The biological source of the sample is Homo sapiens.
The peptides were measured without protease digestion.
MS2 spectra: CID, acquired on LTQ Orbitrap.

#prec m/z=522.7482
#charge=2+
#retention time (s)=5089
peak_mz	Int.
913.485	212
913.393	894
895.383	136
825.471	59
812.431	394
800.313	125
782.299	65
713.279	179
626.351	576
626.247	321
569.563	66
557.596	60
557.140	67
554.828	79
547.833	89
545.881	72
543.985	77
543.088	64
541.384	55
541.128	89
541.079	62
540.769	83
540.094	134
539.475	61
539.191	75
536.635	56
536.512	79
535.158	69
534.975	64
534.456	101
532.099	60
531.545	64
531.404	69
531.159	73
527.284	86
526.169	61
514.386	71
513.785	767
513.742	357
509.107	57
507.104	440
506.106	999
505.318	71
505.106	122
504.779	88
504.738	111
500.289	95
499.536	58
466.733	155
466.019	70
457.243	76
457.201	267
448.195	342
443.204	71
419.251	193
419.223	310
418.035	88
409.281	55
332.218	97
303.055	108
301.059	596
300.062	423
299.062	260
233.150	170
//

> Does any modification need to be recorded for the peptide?
No, none to report.

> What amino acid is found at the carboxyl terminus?
L/I, leucine or isoleucine.

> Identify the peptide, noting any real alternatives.
1. FEDSFSSIL	98%

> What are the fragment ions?
mz,ion
332.218,y(3)
419.251,y(4)
626.247,b(5)
713.279,b(6)
800.313,b(7)
913.393,b(8)
782.299,b(7)-18
895.383,b(8)-18
513.742,parent-18^2
Likely co-fragmented peptide: VLADQVWTL, 2+, precursor 522.79. Ions: y(2) 233.150, b(5) 527.284, b(6) 626.351, b(7) 812.431, b(8) 913.485